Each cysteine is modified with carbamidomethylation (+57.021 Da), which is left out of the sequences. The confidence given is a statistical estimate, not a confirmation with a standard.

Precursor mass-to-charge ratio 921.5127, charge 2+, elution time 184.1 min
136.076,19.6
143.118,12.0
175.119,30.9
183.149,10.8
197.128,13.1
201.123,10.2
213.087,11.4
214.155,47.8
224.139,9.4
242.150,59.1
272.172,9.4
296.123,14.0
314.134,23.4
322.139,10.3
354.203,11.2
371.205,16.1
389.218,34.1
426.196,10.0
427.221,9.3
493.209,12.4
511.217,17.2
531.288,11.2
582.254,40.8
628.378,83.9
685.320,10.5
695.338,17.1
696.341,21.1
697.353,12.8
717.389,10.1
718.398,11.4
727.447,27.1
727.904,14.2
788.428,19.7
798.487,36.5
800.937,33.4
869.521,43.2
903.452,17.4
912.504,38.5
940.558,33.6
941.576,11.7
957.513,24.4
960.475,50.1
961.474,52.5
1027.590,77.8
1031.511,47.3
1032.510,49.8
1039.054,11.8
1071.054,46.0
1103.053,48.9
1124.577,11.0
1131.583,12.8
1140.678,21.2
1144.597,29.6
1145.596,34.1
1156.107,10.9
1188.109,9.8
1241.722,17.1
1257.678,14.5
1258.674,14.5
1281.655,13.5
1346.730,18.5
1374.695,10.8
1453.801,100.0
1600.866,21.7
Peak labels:
y_1 +R: 175.119
y_6: 628.378
y_7 +V: 727.447
y_8 +A: 798.487
y_9 +A: 869.521
y_10 +A: 940.558
y_11 +S: 1027.590
y_12 +L: 1140.678
y_13 +T: 1241.722
y_15 +PD: 1453.801
y_16 +F: 1600.866
y_16^2: 800.937
b_2 +QI: 242.150
b_3 +F: 389.218
y_15-18^2: 718.398
b_2-18: 224.139
b_3-18: 371.205
b_6-17: 685.320
a_2: 214.155
p-18^2: 912.504
int(VP): 197.128
int(LS): 201.123
int(PD): 213.087
int(PDT-18): 296.123
int(PDT): 314.134
int(PDTL): 427.221
Possible peptides:
  QIFPDTLSAAAVPAITAR, confident
Formula: C83H136N22O25
Error: +3.3 ppm
Explained intensity: 51%
Backbone bonds with an ion: 11 of 17
Measured neutral mass: 1841.011 Da

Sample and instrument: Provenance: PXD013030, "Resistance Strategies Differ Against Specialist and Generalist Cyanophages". Recorded for this sample: organism: Synechococcus; treatment: cyanophage infection. The sample was digested using trypsin. Instrument: Q Exactive; fragmentation: HCD.